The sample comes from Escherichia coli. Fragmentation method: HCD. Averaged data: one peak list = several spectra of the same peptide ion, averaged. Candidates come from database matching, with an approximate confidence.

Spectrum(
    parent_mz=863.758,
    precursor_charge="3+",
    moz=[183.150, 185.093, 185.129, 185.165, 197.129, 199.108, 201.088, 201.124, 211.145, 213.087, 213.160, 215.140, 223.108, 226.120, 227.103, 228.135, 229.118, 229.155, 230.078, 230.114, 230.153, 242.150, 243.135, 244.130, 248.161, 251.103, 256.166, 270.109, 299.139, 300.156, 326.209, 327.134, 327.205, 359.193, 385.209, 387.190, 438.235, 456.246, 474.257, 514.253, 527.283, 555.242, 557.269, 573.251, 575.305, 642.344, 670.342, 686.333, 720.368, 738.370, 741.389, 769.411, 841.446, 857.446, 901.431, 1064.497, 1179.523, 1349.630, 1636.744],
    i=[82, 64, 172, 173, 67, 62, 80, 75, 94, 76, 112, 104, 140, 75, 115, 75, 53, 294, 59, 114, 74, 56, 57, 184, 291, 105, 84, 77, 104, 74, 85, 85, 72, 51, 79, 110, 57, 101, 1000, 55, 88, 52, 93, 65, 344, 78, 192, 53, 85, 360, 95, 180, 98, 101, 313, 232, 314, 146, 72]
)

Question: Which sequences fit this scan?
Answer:
  LAAEEGVVALGETGLDYYYTPETK, confident, 99%

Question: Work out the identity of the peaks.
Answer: 248.161 [y2 +TK] | 474.257 [y4 +PE] | 575.305 [y5 +T] | 738.370 [y6 +Y] | 901.431 [y7 +Y] | 1064.497 [y8 +Y] | 1179.523 [y9 +D] | 1349.630 [y11 +GL] | 1636.744 [y14 +GET] | 185.129 [b2 +LA] | 256.166 [b3 +A] | 385.209 [b4 +E] | 514.253 [b5 +E] | 670.342 [b7 +GV] | 769.411 [b8 +V] | 230.153 [y2-H2O] | 359.193 [y3-H2O] | 456.246 [y4-H2O] | 229.118 [y4-NH3 2+] | 642.344 [a7] | 199.108 [int(TP)] | 201.088 [int(AE)] | 227.103 [int(PE)] | 242.150 [int(ALG)] | 299.139 [int(YY-CO)] | 300.156 [int(LGE)] | 327.134 [int(YY)] | 327.205 [int(GVVA)] | 387.190 [int(TGLD)] | 555.242 [int(LDYY)]

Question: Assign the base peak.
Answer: That peak, m/z 474.257, is y4: the last 4 residues (PETK), charge 1+.

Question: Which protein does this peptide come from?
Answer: Uncharacterized metal-dependent hydrolase YcfH (ycfH, P0AFQ7), residues 83 to 106.